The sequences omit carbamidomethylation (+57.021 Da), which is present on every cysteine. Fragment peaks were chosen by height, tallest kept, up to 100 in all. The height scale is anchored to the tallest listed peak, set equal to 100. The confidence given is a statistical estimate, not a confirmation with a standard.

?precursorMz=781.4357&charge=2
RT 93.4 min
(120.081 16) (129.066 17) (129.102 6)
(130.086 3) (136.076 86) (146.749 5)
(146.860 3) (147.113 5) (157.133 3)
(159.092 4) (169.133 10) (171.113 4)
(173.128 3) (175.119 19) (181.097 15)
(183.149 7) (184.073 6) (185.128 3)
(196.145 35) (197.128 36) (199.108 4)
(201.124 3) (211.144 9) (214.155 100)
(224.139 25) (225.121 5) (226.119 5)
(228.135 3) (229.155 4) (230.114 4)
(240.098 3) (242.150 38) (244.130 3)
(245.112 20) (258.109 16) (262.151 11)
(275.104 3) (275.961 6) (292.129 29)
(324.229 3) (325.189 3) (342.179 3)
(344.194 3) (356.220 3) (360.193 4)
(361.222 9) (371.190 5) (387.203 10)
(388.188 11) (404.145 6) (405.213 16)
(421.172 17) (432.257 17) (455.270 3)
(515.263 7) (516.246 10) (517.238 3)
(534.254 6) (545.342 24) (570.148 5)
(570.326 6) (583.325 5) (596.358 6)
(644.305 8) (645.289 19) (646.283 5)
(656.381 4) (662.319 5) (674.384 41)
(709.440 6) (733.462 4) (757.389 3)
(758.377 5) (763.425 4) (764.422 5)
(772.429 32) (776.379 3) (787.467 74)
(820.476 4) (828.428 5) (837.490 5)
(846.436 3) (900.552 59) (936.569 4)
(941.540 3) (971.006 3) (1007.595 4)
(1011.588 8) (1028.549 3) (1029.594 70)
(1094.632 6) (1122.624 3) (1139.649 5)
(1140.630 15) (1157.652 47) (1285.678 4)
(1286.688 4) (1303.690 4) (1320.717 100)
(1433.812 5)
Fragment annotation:
175.12 y1
262.15 y2
361.22 y3
432.26 y4
545.34 y5
674.38 y6
787.47 y7
900.55 y8
1029.59 y9
1157.65 y10
1320.72 y11
1433.81 y12
242.15 b2
405.21 b3
662.32 b5
344.19 y3-NH3
1011.59 y9-H2O
1139.65 y10-H2O
1140.63 y10-NH3
570.33 y10-H2O²⁺
1303.69 y11-NH3
224.14 b2-H2O
225.12 b2-NH3
387.20 b3-H2O
388.19 b3-NH3
515.26 b4-H2O
516.25 b4-NH3
644.31 b5-H2O
645.29 b5-NH3
757.39 b6-H2O
758.38 b6-NH3
214.16 a2
772.43 parent-H2O²⁺
157.13 internal-LA-CO
171.11 internal-AV
185.13 internal-LA
230.11 internal-QE-CO
240.10 internal-QE-H2O
258.11 internal-QE
292.13 internal-YQ
356.22 internal-EII
371.19 internal-QEI
421.17 internal-YQE
534.25 internal-IYQE
136.08 Imm-Y
Proposed peptides:
1) QIYQEIIELAVSR, probability 0.99
Mods: none
Explained intensity: 73%
Measured neutral mass: 1560.857 Da

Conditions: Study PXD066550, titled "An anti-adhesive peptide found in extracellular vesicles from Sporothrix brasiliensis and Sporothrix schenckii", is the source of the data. Sample origin: Sporothrix sp. Extracellular vesicles were isolated from two sporotrichosis agents, Sporothrix brasiliensis and Sporothrix schenckii, grown on solid medium, and their protein cargo was characterised by label-free proteomics to find shared and species-specific components. Three biological replicates per species were run, mostly in technical duplicate. The digest was prepared with trypsin. Measured on Orbitrap Exploris 480 (HCD).